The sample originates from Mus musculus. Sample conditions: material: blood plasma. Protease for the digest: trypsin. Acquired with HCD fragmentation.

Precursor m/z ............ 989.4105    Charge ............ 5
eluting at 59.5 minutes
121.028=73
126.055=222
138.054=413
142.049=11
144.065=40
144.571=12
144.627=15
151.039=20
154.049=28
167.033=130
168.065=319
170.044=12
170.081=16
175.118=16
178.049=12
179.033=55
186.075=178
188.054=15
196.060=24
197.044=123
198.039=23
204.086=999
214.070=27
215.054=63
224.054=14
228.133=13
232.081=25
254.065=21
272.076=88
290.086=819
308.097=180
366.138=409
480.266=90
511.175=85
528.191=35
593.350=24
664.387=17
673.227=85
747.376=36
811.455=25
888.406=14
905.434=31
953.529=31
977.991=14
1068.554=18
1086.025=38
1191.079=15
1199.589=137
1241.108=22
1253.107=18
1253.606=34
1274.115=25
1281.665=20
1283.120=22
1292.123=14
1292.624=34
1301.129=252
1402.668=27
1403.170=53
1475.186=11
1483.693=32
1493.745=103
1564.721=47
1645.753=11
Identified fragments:
* 138.05 = HexNAc fragment oxonium
* 144.07 = HexNAc fragment oxonium
* 168.07 = HexNAc-2H2O oxonium
* 175.12 = y1
* 186.08 = HexNAc-H2O oxonium
* 204.09 = HexNAc oxonium
* 228.13 = b2
* 290.09 = NeuGc-H2O oxonium
* 308.10 = NeuGc oxonium
* 366.14 = HexHexNAc oxonium
* 480.27 = y4
* 528.19 = Hex2HexNAc oxonium
* 593.35 = y5
* 664.39 = y6
* 747.38 = y14^2
* 811.46 = y7
* 888.41 = b9-NH3
* 905.43 = b9
* 953.53 = y9
* 977.99 = y19^2
* 1068.55 = y10
* 1086.03 = y21^2
* 1199.59 = Y0^2
* 1281.67 = y12
* 1301.13 = Y1^2
* 1402.67 = Y2^2
* 1403.17 = Y2^2 13C
* 1483.69 = Y3^2
* 1493.75 = y14
* 1564.72 = Y4^2
* 1645.75 = Y5^2
Ranked matches:
  N[+2543.8526]ISEGFSGIPDNVDAAFALPAHR picked at isotope +1, 90%
Elemental formula: C201H313N37O106; Bond coverage: 11 of 22; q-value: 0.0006; Protein match: Vitronectin (Vtn, P29788); Location: 241-263; Precursor neutral mass: 4942.016 Da (M+1 peak)